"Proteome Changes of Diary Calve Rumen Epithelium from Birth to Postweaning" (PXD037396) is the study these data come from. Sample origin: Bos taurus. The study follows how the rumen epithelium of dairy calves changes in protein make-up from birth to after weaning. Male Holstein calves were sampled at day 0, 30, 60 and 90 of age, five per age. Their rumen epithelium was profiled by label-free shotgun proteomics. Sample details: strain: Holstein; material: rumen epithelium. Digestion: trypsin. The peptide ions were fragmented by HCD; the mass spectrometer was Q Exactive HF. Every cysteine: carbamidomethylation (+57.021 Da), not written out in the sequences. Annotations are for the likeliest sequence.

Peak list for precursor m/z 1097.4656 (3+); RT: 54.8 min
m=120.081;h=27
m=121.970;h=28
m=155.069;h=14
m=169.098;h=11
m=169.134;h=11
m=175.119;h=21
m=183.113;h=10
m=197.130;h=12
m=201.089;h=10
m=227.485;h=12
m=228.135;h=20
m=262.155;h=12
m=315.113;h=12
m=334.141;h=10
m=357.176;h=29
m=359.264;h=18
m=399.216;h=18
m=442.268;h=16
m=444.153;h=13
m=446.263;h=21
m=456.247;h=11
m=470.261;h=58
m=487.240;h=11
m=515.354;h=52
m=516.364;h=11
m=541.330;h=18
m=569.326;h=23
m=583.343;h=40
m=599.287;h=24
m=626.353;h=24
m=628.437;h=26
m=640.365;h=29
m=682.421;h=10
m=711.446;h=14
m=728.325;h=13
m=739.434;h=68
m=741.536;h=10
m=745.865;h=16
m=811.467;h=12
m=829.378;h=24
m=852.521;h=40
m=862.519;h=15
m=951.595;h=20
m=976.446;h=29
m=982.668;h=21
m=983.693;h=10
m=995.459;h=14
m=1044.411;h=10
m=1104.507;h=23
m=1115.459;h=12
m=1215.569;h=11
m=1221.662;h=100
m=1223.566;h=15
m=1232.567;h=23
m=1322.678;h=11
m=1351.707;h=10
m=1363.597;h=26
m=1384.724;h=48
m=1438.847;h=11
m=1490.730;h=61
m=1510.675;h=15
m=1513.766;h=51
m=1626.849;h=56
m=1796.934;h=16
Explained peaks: [(175.119, "y1"), (262.155, "y2"), (399.216, "y3"), (599.287, "y5"), (728.325, "y6"), (829.378, "y7"), (976.446, "y8"), (1104.507, "y9"), (1232.567, "y10"), (1363.597, "y11"), (1510.675, "y12"), (228.135, "b2"), (120.081, "imm(F)")]
Rank 1: LNPGCEAEAEAEAMCFFMQQFTEAEHSR
Assignment confidence: probable
Modifications: only the fixed ones
Molecular formula: C138H204N38O48S4
Error: +5.4 ppm
Explained intensity: 19%
Bond coverage: 12 of 27
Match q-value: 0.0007
From protein: Fatty acid synthase (FASN, Q71SP7)